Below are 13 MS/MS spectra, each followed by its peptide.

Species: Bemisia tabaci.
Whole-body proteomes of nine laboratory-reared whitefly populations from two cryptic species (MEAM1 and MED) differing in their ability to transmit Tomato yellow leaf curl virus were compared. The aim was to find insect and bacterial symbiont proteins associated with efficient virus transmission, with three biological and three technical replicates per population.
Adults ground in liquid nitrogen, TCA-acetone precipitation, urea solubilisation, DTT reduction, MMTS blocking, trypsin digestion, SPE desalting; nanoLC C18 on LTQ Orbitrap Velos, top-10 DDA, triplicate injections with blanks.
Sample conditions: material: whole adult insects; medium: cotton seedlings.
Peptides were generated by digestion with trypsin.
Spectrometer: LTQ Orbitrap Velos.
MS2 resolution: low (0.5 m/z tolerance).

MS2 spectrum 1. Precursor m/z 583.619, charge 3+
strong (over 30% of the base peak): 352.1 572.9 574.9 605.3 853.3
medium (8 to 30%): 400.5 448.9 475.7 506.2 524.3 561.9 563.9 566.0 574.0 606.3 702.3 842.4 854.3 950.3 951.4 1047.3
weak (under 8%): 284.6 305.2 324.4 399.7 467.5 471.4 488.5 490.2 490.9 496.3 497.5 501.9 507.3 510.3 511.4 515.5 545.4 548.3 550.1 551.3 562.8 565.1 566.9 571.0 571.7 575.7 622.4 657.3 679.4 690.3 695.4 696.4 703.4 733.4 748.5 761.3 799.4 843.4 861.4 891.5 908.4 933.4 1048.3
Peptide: RSFDVPPPPMEPDHK
P(correct): 0.99
Also possible: none close
Mods: none
Theoretical neutral mass: 1747.8352 Da
Organism: Bemisia tabaci
Ions assigned:
572.9 → y10 2+
605.3 → b5
352.1 → b6 2+
853.3 → y7
950.3 → y8
524.3 → y9 2+
606.3 → b5 13C
400.5 → b7 2+
506.2 → b4
475.7 → y8 2+
1047.3 → y9
951.4 → y8 13C
702.3 → b6
563.9 → y10-H2O 2+
854.3 → y7 13C
448.9 → b8 2+
622.4 → y11 2+
496.3 → y4
799.4 → b7
507.3 → b4 13C
1048.3 → y9 13C
703.4 → b6 13C
933.4 → y8-NH3
733.4 → b13 2+

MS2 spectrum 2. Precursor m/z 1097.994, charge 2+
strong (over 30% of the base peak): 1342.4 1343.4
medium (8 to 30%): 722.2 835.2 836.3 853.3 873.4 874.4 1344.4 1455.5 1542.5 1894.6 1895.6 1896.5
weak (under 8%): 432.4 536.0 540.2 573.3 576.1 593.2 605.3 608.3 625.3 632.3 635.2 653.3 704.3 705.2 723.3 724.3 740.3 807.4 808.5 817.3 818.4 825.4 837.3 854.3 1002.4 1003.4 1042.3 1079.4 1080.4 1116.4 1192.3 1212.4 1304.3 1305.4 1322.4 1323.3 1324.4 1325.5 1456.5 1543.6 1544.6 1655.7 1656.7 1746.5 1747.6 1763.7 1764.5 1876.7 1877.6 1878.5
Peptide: C(mmts)GFGELSLPENEPGSSIMPGK
P(correct): 0.99
Also possible: none close
Mods: methylthio (MMTS) blocking on C1
Theoretical neutral mass: 2193.9745 Da
Organism: Bemisia tabaci
Ions assigned:
1342.4 → y13
1343.4 → y13 13C
835.2 → b8-H2O
873.4 → y9
722.2 → b7-H2O
1894.6 → b18
1895.6 → b18 13C
1455.5 → y14
853.3 → b8
836.3 → b8-H2O 13C
1542.5 → y15
874.4 → y9 13C
1543.6 → y15 13C
1322.4 → b12
723.3 → b7-H2O 13C
1456.5 → y14 13C
1305.4 → b12-NH3
1877.6 → b18-NH3
1002.4 → y10
1116.4 → y11
1324.4 → y13-H2O
1304.3 → b12-H2O
1763.7 → b17
854.3 → b8 13C
740.3 → b7
632.3 → y6
825.4 → a8
1323.3 → b12 13C
653.3 → b6
1655.7 → y16
540.2 → b5
1876.7 → b18-H2O
1003.4 → y10 13C
1764.5 → b17 13C
1079.4 → b10
1878.5 → b18-NH3 13C
1656.7 → y16 13C

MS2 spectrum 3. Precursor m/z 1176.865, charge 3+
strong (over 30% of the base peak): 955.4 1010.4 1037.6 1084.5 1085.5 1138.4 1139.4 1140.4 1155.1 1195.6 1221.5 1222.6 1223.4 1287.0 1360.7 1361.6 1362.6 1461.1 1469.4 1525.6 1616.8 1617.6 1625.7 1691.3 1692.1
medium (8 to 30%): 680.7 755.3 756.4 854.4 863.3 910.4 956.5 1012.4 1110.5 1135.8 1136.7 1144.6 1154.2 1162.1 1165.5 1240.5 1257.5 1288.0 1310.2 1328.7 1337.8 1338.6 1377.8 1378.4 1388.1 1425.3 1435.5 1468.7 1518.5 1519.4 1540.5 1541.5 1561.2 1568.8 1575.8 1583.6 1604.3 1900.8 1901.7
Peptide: FRC(mmts)PEALFQPSFLGMEAC(mmts)GIHETTYNSIM(ox)K
P(correct): 0.85
Also possible: FRC(mmts)PEALFQPSFLGM(ox)EAC(mmts)GIHETTYNSIMK, probability 0.05
Mods: methylthio (MMTS) blocking on C3, methylthio (MMTS) blocking on C18 and oxidation on M29
Theoretical neutral mass: 3527.5515 Da
Organism: Bemisia tabaci
Ions assigned (top candidate):
1138.4 → b9
1139.4 → b9 13C
1691.3 → y29 2+
1010.4 → b8
1461.1 → b25 2+
1469.4 → b12
863.3 → b7
1518.5 → b26 2+
1540.5 → y13-H2O
1541.5 → y13-H2O 13C
854.4 → y7-H2O
1110.5 → a9
1604.3 → y28-H2O 2+

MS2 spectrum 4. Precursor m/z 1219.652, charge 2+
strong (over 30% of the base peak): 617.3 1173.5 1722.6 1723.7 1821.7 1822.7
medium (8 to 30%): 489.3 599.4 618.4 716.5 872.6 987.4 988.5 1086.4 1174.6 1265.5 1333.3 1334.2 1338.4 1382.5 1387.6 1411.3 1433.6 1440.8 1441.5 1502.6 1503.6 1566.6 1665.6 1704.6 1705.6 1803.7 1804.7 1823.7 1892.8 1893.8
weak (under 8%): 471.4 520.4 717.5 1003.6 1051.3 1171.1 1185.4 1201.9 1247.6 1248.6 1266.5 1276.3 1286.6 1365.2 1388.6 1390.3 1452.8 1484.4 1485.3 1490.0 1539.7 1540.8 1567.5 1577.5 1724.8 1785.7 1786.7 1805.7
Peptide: FDGILGLGYDTISVDGVVPPIYK
P(correct): 0.99
Also possible: none close
Mods: none
Theoretical neutral mass: 2437.2781 Da
Organism: Bemisia tabaci
Ions assigned:
617.3 → y5
1822.7 → b18 13C
1821.7 → b18
1173.5 → y11
1722.6 → y16
1723.7 → y16 13C
987.4 → y9
1174.6 → y11 13C
1803.7 → b18-H2O
618.4 → y5 13C
1502.6 → y14
1387.6 → y13
1265.5 → b12
716.5 → y6 or b7
872.6 → y8
1705.6 → y16-NH3 or b17-NH3
1503.6 → y14 13C
1566.6 → b15
1086.4 → y10
1893.8 → y18 13C
1665.6 → y15
1704.6 → b17-H2O or y16-H2O
1892.8 → y18
988.5 → y9 13C
1433.6 → b14-H2O
1286.6 → y12
1003.6 → y19 2+
1388.6 → y13 13C
1247.6 → b12-H2O
1266.5 → b12 13C
1567.5 → b15 13C
1051.3 → b10
520.4 → y4

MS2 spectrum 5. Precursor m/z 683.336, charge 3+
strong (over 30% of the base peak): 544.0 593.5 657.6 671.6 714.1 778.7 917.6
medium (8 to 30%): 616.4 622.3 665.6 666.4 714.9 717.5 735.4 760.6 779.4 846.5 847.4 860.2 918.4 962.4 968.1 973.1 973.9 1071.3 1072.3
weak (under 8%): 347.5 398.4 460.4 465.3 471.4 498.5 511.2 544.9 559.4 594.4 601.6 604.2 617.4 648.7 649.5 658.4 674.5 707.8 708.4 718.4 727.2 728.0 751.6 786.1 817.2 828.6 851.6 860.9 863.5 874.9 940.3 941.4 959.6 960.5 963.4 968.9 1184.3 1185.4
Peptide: EGNDLYHEMIETGVISLK
P(correct): 0.99
Also possible: none close
Mods: none
Theoretical neutral mass: 2046.9932 Da
Organism: Bemisia tabaci
Ions assigned:
846.5 → y8
717.5 → y7
616.4 → y6
666.4 → b11 2+
760.6 → y13 2+
847.4 → y8 13C
460.4 → y4
617.4 → y6 13C
718.4 → y7 13C
940.3 → b8-H2O
817.2 → y14 2+
559.4 → y5
828.6 → y8-H2O
959.6 → y9
851.6 → b15 2+
960.5 → y9 13C
511.2 → b5-H2O

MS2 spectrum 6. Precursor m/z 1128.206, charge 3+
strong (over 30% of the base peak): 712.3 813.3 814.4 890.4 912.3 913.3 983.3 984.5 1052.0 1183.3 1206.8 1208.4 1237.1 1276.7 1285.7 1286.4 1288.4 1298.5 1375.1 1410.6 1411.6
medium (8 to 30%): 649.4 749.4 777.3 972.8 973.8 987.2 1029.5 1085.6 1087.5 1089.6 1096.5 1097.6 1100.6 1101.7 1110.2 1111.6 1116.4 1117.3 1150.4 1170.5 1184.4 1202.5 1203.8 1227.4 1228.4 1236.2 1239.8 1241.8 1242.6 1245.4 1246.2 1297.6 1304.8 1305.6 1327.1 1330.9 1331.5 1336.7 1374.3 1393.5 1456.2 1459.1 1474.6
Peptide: EKMDLIDLEDDQIDAEVLNSLAVTM(ox)ENFR
P(correct): 0.90
Also possible: none close
Mods: oxidation on M25
Theoretical neutral mass: 3381.5956 Da
Ions assigned:
813.3 → y6
983.3 → y8
912.3 → y7
1285.7 → b23 2+
814.4 → y6 13C
1410.6 → y12
712.3 → y5
1411.6 → y12 13C
913.3 → y7 13C
1276.7 → b23-H2O 2+
984.5 → y8 13C
1183.3 → y10
1100.6 → b19 2+
1236.2 → b22 2+
1297.6 → y11
1096.5 → y9
1202.5 → b10
1097.6 → y9 13C
987.2 → b17 2+
1327.1 → y23 2+ or b24-H2O 2+
1474.6 → b26 2+
649.4 → y11 2+
1393.5 → y12-NH3
1087.5 → b9

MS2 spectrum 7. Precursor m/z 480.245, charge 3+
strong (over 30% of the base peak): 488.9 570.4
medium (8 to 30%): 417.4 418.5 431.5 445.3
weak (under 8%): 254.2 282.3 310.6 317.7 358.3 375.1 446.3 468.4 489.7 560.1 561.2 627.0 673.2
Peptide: EGLYDLDFKNPK
P(correct): 0.99
Also possible: none close
Mods: none
Theoretical neutral mass: 1437.7140 Da
Organism: Bemisia tabaci
Ions assigned:
488.9 → y8 2+
570.4 → y9 2+
431.5 → y7 2+
418.5 → y10 3+
445.3 → b4-H2O
560.1 → b5-H2O
627.0 → y10 2+
446.3 → b4-H2O 13C
561.2 → b5-H2O 13C

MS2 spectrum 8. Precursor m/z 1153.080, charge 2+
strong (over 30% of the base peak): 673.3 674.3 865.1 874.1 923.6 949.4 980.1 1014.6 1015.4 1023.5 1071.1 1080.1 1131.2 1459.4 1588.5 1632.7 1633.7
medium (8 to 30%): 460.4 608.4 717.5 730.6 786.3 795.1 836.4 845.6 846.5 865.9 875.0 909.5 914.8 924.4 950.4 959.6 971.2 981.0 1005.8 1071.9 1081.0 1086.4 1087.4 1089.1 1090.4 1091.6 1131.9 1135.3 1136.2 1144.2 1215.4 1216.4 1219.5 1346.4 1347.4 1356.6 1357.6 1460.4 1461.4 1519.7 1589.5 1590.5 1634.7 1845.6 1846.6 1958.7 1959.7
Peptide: TREGNDLYHEMIETGVISLK
P(correct): 0.99
Also possible: none close
Mods: none
Theoretical neutral mass: 2304.1420 Da
Organism: Bemisia tabaci
Ions assigned:
923.6 → b16 2+
673.3 → b6
874.1 → b15 2+ or y15 2+
980.1 → b17 2+
1632.7 → y14
1023.5 → b18 2+
1588.5 → b13
1459.4 → b12
1633.7 → y14 13C
1080.1 → b19 2+
949.4 → b8
674.3 → b6 13C
717.5 → y7
1215.4 → b10
1090.4 → y10
1144.2 → parent-H2O 2+
1589.5 → b13 13C
1460.4 → b12 13C
1086.4 → b9
1846.6 → b16 13C
1356.6 → y12
786.3 → b7
846.5 → y8
1346.4 → b11
1959.7 → b17 13C
1845.6 → b16
1958.7 → b17
1087.4 → b9 13C
1357.6 → y12 13C
845.6 → b14 2+
1216.4 → b10 13C
1519.7 → y13
460.4 → y4
1347.4 → b11 13C
950.4 → b8 13C
608.4 → b10 2+
959.6 → y9
1091.6 → y10 13C
1219.5 → y11

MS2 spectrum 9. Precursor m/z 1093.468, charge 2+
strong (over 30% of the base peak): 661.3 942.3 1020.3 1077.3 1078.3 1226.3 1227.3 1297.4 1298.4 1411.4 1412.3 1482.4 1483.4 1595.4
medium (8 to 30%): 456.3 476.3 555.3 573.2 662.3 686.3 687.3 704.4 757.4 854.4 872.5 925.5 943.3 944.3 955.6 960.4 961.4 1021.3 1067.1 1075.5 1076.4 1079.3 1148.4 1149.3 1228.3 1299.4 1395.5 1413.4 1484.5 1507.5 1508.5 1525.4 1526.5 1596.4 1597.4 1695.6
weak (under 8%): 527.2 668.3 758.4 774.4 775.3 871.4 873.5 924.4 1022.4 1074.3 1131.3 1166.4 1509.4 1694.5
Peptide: EFGGTVLANAC(mmts)GPC(mmts)IGQWDR
P(correct): 0.99
Also possible: none close
Mods: methylthio (MMTS) blocking on C11 and methylthio (MMTS) blocking on C14
Theoretical neutral mass: 2184.9213 Da
Ions assigned:
1077.3 → y9
1226.3 → y10
661.3 → y5
1482.4 → y13
1411.4 → y12
1227.3 → y10 13C
1020.3 → y8
1078.3 → y9 13C
1297.4 → y11
1483.4 → y13 13C
942.3 → b10-H2O
1595.4 → y14
1298.4 → y11 13C
686.3 → b7-H2O
1596.4 → y14 13C
662.3 → y5 13C
1021.3 → y8 13C
573.2 → b6-H2O
955.6 → y18 2+
687.3 → b7-H2O 13C
1526.5 → b15 13C
960.4 → b10
1525.4 → b15
704.4 → b7
1507.5 → b15-H2O
1695.6 → y15 13C
1395.5 → b14-NH3
1148.4 → b12-H2O
871.4 → b9-H2O
775.3 → b8
1694.5 → y15
774.4 → y6
1166.4 → b12

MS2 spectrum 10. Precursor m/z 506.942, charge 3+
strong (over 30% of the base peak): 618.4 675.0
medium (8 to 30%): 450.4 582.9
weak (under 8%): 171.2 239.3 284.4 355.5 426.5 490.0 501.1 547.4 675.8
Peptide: GILAADESTSTIGKR
P(correct): 0.90
Also possible: none close
Mods: none
Theoretical neutral mass: 1517.8049 Da
Ions assigned:
675.0 → y13 2+
618.4 → y12 2+
450.4 → y13 3+
582.9 → y11 2+
547.4 → y10 2+
284.4 → b3
355.5 → b4
171.2 → b2
426.5 → b5

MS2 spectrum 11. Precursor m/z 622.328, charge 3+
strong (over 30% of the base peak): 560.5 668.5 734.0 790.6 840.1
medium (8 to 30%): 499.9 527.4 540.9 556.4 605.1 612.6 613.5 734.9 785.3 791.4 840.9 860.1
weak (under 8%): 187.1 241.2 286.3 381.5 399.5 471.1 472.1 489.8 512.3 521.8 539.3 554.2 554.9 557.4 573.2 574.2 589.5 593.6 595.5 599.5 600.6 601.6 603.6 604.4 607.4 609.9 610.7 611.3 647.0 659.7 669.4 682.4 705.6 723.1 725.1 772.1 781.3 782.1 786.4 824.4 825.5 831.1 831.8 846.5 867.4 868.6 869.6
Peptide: SVVLMSHLGRPDGSPNAK
P(correct): 0.99
Also possible: none close
Mods: none
Theoretical neutral mass: 1863.9625 Da
Organism: Bemisia tabaci
Ions assigned:
560.5 → y16 3+
734.0 → y14 2+
840.1 → y16 2+
790.6 → y15 2+
668.5 → y13 2+
527.4 → y15 3+
540.9 → b10 2+
499.9 → y10 2+
785.3 → y8
556.4 → y11 2+
860.1 → b17 2+
573.2 → y6
286.3 → b3
867.4 → b8
786.4 → y8 13C
868.6 → b8 13C
187.1 → b2
574.2 → y6 13C

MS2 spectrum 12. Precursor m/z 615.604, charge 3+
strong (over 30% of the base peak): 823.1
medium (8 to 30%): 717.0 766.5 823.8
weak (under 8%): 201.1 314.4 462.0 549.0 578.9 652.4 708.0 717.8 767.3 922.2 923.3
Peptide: TVLVEFYAPWC(mmts)GHC(mmts)K
P(correct): 0.90
Also possible: none close
Mods: methylthio (MMTS) blocking on C11 and methylthio (MMTS) blocking on C14
Theoretical neutral mass: 1843.7918 Da
Organism: Bemisia tabaci
Ions assigned:
823.1 → y13 2+
766.5 → y12 2+ or b13-H2O 2+
717.0 → y11 2+
549.0 → y13 3+
652.4 → y10 2+
201.1 → b2
922.2 → y7
462.0 → y7 2+

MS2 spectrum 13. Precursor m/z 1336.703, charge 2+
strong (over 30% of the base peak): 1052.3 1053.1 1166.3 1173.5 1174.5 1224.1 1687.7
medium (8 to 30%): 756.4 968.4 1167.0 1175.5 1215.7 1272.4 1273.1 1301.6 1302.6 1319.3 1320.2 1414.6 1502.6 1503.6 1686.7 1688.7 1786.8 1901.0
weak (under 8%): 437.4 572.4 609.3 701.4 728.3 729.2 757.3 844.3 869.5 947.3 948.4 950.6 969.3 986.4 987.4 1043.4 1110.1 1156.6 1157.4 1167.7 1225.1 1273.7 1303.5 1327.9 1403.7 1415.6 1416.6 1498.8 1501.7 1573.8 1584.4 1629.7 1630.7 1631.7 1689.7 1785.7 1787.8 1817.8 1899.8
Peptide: EPDIDGFLVGGASLKPEFVEIVNAR
P(correct): 0.99
Also possible: none close
Mods: none
Theoretical neutral mass: 2671.3857 Da
Organism: Bemisia tabaci
Ions assigned:
1052.3 → y20 2+
1173.5 → y10
1174.5 → y10 13C
1224.1 → y23 2+
1166.3 → y22 2+
1272.4 → y24 2+
1686.7 → y16
1301.6 → y11
756.4 → b7-H2O
968.4 → b9-H2O
1414.6 → y12
572.4 → y5
947.3 → y8
1501.7 → y13
1415.6 → y12 13C
969.3 → b9-H2O 13C
757.3 → b7-H2O 13C
1043.4 → b10
1785.7 → y17
986.4 → b9
701.4 → y6
609.3 → b6-H2O
1629.7 → y15
1156.6 → y10-NH3